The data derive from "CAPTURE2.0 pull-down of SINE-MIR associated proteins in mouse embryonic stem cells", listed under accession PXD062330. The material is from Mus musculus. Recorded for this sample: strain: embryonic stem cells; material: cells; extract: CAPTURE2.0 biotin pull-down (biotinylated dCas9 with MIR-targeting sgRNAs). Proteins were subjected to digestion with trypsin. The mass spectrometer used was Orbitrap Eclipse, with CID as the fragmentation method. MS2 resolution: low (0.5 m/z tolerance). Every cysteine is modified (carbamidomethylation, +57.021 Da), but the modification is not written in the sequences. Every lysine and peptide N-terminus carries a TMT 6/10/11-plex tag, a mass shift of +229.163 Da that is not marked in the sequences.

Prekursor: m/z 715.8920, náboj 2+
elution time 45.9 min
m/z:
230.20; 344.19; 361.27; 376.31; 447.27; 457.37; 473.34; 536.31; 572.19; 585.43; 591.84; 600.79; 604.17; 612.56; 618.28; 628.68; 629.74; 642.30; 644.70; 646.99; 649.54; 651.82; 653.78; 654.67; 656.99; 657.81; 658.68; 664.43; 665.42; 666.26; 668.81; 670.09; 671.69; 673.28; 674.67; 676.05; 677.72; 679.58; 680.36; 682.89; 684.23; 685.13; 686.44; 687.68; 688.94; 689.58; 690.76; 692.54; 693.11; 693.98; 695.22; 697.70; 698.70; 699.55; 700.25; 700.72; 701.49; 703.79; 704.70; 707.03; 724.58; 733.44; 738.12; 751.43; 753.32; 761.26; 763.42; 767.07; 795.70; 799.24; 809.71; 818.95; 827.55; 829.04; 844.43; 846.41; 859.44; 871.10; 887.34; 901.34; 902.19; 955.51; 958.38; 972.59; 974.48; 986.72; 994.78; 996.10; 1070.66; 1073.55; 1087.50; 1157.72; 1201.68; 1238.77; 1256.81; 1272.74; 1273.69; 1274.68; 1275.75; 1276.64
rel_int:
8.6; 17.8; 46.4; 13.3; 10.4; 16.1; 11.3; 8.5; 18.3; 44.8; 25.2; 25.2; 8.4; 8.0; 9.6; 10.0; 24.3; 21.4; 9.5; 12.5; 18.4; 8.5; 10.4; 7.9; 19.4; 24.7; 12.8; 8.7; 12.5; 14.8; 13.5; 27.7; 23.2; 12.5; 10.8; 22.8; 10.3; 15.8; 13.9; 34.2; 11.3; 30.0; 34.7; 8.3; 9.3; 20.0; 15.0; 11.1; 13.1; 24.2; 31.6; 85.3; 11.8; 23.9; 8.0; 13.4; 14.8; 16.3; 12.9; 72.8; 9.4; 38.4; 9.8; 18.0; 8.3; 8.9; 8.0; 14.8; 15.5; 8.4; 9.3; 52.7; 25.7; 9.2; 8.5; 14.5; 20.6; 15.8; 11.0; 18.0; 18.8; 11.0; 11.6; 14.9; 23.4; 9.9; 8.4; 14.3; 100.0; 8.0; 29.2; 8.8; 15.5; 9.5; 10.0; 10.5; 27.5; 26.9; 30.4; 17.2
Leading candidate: NLQELQDSVR, probability 98%
Chemical formula: C57[13C]4H104N17[15N]O21
Monoisotopic mass: 1429.7728 Da
Precursor mass error: -2.3 ppm
Cleavages seen: 8 of 9
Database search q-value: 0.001
Protein's organism: Mus musculus
Stretches of unproven order: E4-L5
Labelled peaks: [(344.19, "b1"), (361.27, "y3"), (457.37, "b2"), (585.43, "b3"), (686.44, "a4"), (707.03, "precursor-H2O^2"), (827.55, "b5"), (846.41, "y7"), (955.51, "b6"), (974.48, "y8"), (1070.66, "b7"), (1087.50, "y9"), (1157.72, "b8"), (1256.81, "b9")]